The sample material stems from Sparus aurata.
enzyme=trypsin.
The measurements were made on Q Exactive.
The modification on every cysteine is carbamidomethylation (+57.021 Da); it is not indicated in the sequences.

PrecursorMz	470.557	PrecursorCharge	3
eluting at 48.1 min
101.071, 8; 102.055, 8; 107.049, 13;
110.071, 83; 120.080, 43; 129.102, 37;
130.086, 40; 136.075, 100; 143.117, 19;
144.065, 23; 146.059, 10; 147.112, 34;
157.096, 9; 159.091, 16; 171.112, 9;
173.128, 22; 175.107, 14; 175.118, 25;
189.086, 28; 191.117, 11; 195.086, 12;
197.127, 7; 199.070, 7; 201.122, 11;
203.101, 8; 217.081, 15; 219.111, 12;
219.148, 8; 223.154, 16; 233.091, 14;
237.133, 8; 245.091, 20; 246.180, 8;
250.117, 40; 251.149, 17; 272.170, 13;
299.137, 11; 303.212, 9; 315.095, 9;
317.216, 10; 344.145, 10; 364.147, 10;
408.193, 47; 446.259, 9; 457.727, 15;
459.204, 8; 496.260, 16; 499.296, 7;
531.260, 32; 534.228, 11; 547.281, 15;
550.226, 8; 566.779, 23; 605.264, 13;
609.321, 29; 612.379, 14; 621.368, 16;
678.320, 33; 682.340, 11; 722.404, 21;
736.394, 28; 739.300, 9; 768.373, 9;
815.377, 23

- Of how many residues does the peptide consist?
  Residue count: 11.

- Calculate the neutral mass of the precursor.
  Neutral mass: 1408.649 Da; formula: (m/z − 1.00728) × 3.

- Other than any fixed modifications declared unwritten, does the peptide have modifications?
  No, nothing to report.

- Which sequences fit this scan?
  NYAFVHMEDRK (0.99)

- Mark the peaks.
  y1 (147.112); y2 (303.212); y4 (547.281); y5 (678.320); y6 (815.377); y6²⁺ (408.193); y7²⁺ (457.727); y8²⁺ (531.260); y9²⁺ (566.779); y1-H2O (129.102); y1-NH3 (130.086); a2 (250.117); internal AF-CO (191.117); internal AF (219.111); internal VH (237.133); imm(E) (102.055); imm(H) (110.071); imm(F) (120.080); imm(Y) (136.075)

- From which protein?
  RNA binding motif protein 4.3 (LOC115589474, A0A671XUQ8), residues 36 to 46.

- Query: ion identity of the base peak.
  You are looking at imm(Y) at m/z 136.075, which corresponds to the immonium ion of tyrosine.